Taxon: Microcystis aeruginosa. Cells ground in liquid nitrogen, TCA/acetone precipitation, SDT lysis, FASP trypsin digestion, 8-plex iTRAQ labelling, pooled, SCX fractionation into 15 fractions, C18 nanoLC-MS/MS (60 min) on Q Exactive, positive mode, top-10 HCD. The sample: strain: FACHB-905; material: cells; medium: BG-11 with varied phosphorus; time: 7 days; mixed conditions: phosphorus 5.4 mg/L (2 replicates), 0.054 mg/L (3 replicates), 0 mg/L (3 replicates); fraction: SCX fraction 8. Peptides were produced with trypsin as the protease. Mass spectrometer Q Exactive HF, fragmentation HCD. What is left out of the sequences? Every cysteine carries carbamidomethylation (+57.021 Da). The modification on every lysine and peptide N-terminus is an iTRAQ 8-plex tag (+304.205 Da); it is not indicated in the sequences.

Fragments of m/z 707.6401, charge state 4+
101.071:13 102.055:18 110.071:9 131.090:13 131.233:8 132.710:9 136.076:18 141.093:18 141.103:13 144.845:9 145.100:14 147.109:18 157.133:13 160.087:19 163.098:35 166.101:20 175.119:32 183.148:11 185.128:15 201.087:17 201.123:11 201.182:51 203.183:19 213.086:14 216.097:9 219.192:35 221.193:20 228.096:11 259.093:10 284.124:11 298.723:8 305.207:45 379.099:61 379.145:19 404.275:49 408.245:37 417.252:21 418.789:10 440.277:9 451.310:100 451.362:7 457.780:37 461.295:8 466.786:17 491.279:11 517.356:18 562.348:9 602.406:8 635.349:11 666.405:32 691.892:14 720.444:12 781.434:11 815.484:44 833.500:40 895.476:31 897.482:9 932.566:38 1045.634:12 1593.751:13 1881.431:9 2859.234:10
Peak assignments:
451.310  y1
666.405  y3
781.434  y4
895.476  y5
404.275  b1
517.356  b2
833.500  b5
932.566  b6
1045.634  b7
562.348  y2-NH3
815.484  b5-H2O
101.071  Q immonium
102.055  E immonium
Interpretation: VLTNTVLAEVSSATELNDSQK
Chance of being right: 0.90
Formula: C107[13C]14H207N31[15N]2O43
Theoretical neutral mass: 2826.5436 Da
Protein match: ATP synthase subunit delta (atpH, B0JWV0)
Position in protein: 107-127
Taxon: Microcystis aeruginosa
Residues the ladder does not order: T3-T5, A8-L16, S19-Q20